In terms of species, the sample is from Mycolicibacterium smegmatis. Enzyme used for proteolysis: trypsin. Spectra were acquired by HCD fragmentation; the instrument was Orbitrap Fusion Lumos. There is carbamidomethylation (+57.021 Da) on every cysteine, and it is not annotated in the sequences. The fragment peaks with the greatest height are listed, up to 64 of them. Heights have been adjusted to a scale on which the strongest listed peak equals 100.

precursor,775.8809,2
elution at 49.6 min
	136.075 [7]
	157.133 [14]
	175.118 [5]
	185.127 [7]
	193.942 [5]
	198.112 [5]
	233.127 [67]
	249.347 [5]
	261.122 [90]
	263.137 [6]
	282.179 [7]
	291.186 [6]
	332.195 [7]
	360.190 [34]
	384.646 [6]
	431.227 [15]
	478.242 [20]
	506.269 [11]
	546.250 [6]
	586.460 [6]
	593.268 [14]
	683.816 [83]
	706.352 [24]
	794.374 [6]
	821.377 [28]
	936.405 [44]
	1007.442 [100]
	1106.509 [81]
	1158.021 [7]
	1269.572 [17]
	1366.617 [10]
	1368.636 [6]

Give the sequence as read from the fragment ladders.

Precursor m/z 775.8809, charge 2+, neutral mass 1549.747 Da.

y series, read from the C-terminus, beginning at water plus a proton (19.018):
y1 175.118: +156.100 = R
y(n) 478.242: +303.124 = possibly M(+15.99) + R
y(n) 593.268: +115.026 = D
y(n) 706.352: +113.084 = L/I
y(n) 821.377: +115.025 = D
y(n) 936.405: +115.028 = D
y(n) 1007.442: +71.037 = A
y(n) 1106.509: +99.067 = V
y(n) 1269.572: +163.063 = Y
y(n) 1366.617: +97.045 = P
Remainder from the last y ion to MH+: 184.14 = possibly A + L/I

b series, reading in from the N-terminus, initial value a proton (1.007):
b2 185.127: +184.120 = possibly A + L/I
b3 282.179: +97.052 = P

Partial sequence: [gap 184.120]PYVADDLD[gap 303.124]R. Any L could be I.

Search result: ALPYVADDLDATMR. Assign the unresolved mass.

- AL: calculated 184.121, observed 184.120
- ATM: calculated 303.125, observed 303.124
The whole peptide comes to 1549.745 Da, against 1549.747 measured.

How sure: 99%
Matched peaks: 1007.442 y9, 261.122 internal-PY, 683.816 y12 2+, 1106.509 y10, 233.127 internal-PY-CO, 936.405 y8, 360.190 internal-PYV, 821.377 y7, 706.352 y6, 478.242 y4, 1269.572 y11, 431.227 internal-PYVA, 157.133 a2, 593.268 y5, 1366.617 y12, 136.075 imm(Y), 185.127 b2, 282.179 b3, 546.250 internal-PYVAD, 263.137 internal-YV, 175.118 y1